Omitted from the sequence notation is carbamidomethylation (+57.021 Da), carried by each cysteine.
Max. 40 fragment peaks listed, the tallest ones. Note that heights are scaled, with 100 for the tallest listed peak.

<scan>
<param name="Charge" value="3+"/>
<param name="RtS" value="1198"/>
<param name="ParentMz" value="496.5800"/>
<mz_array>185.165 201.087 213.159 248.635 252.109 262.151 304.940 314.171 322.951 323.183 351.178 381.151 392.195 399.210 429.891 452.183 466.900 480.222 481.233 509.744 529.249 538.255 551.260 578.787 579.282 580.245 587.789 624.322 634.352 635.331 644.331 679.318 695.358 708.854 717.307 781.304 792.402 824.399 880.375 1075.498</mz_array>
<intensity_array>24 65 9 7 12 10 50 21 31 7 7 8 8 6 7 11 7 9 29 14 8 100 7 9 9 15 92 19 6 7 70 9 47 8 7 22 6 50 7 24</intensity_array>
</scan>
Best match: AEIVGGHEAQPHSR
Confidence in the match: firm, 99%
Not ruled out: none
Modified residues: none; Theoretical neutral mass: 1486.7277 Da; Mass error: -6.4 ppm; Bond coverage: 12 of 13; Source protein: Myeloblastin (PRTN3, P24158); Taxon: Homo sapiens; Order not shown by the fragments: S13-R14
What each peak is: {"internal IV-CO": 185.165, "b2": 201.087, "internal IV": 213.159, "y4++": 248.635, "internal GGH": 252.109, "y2": 262.151, "b3": 314.171, "internal VGGH": 351.178, "internal GGHE": 381.151, "y11+++": 392.195, "y3": 399.210, "y12+++": 429.891, "y8++": 481.233, "y9++": 509.744, "y10-H2O++": 529.249, "y10++": 538.255, "y11-H2O++": 578.787, "y11-NH3++": 579.282, "y11++": 587.789, "y5": 624.322, "y12-H2O++": 635.331, "y12++": 644.331, "y6": 695.358, "y13++": 708.854, "y7": 824.399, "y10": 1075.498}

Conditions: The sample material stems from Homo sapiens. The sample: material: exosomes (extracellular vesicles) from AML blasts; clinical group: acute myeloid leukemia; method: LC-MS/MS, Q Exactive. Method used for fragmentation: HCD.